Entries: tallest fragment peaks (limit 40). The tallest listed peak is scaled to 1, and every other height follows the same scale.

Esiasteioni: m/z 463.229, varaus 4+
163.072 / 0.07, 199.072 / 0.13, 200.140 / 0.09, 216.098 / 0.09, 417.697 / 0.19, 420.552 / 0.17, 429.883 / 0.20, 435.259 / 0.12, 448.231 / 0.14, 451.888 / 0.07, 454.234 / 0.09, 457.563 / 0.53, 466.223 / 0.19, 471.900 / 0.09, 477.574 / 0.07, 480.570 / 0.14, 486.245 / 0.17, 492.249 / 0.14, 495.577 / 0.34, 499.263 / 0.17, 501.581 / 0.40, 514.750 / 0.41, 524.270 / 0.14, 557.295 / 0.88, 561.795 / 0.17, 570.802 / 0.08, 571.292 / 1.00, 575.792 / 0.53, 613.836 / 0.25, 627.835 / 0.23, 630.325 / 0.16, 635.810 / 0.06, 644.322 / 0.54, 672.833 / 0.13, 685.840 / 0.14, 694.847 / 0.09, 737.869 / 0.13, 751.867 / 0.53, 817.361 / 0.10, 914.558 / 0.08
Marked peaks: 200.140 = a2 | 429.883 = b10^3+ | 499.263 = b4 | 501.581 = b12^3+ | 575.792 = b9^2+ | 635.810 = b10-NH3^2+ | 644.322 = b10^2+ | 685.840 = b11-H2O^2+ | 694.847 = b11^2+ | 751.867 = b12^2+
Proposed peptides:
1. NLRDNYRFAHTNIES (prob. 90%)
Modifications: none
Calculated monoisotopic mass: 1848.8867 Da
Share of listed intensity explained: 30%
Protein: Protein disulfide-isomerase A3 (Pdia3, P27773)

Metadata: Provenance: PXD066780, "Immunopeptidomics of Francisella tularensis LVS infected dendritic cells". The spectra come from peptides that were not subjected to protease digestion. Mass spectrometer used: Q Exactive.